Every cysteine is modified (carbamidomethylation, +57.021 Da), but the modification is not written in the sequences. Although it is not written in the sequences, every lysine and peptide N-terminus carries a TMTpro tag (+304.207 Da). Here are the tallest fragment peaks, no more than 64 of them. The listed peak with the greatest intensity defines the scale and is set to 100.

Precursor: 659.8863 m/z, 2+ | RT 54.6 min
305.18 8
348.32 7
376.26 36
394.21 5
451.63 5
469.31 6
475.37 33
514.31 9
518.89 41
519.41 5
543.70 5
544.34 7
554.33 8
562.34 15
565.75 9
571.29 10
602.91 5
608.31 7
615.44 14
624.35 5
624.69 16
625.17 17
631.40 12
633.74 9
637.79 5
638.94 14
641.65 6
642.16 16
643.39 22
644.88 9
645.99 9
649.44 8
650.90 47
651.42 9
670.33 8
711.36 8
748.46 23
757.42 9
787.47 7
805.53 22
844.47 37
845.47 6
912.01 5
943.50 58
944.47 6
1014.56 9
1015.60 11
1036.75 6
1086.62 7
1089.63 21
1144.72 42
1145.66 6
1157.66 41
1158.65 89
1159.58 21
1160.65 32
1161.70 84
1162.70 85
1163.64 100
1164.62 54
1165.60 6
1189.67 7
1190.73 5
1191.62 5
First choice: AVSVSGPIER [confident]
Modified residues: only the fixed ones | Molecular formula: C51[13C]7H100N14[15N]2O18 | Monoisotopic mass: 1317.7577 Da | Share of listed intensity explained: 33% | Cleavages seen: 7 of 9 | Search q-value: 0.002 | Neutral mass: 1317.758 Da | Termini: one end was not made by the enzyme
Fragment matches:
- 943.50: y(9)
- 650.90: precursor-H2O++
- 1144.72: b(9)
- 844.47: y(8)
- 376.26: b(1)
- 475.37: b(2)
- 748.46: b(5)
- 643.39: b(4)-H2O
- 805.53: b(6)
- 562.34: b(3)
- 1015.60: b(8)
- 571.29: y(5)
- 757.42: y(7)
- 514.31: y(4)
- 554.33: y(5)-NH3
- 348.32: a(1)
- 787.47: b(6)-H2O
- 544.34: b(3)-H2O
- 944.47: y(9) 13C
- 1145.66: b(9) 13C
- 845.47: y(8) 13C

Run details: Sampled organism(s): Streptomyces formicae. Sample conditions: material: whole-cell biomass; medium: SFM agar; time: 5 days growth. Digestion enzyme: trypsin. How were the spectra acquired? On Orbitrap Eclipse, using CID. Low-resolution MS/MS; allow 0.5 m/z on fragment masses.